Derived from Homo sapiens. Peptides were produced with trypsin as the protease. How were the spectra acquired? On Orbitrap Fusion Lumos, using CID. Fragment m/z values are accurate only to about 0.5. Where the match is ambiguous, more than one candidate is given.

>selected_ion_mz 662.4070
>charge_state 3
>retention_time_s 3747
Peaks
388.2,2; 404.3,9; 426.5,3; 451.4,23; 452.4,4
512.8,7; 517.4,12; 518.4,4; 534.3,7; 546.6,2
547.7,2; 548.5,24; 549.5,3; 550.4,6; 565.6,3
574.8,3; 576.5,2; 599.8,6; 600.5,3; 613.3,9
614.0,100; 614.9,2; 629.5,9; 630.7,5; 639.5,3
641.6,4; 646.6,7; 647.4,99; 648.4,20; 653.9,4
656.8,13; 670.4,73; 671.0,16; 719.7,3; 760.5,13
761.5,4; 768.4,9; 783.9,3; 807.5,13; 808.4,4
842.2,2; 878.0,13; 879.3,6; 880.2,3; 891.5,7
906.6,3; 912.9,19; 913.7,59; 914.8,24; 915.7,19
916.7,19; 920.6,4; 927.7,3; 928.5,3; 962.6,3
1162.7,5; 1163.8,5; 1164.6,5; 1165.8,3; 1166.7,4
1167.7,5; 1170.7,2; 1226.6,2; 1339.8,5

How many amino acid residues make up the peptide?
Its length is 9 residues.

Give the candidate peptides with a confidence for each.
(+304.21)-QDVQMK(+304.21)PVK(+304.21), 0.98

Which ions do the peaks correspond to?
y1 at 451.4, y1 13C at 452.4, b2 at 548.5, b2 13C at 549.5, y2 at 550.4, y3-H2O or b3-H2O at 629.5, y3 or b3 at 647.4, precursor-H2O+++ at 656.8, y6++ or b6++ at 670.4, y7++ at 719.7, b5 at 906.6

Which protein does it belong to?
Tight junction protein ZO-3 (TJP3, O95049), residues 186 to 194.

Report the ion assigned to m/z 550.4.
The m/z 550.4 peak is y2, meaning the last 2 residues (VK), charge 1+.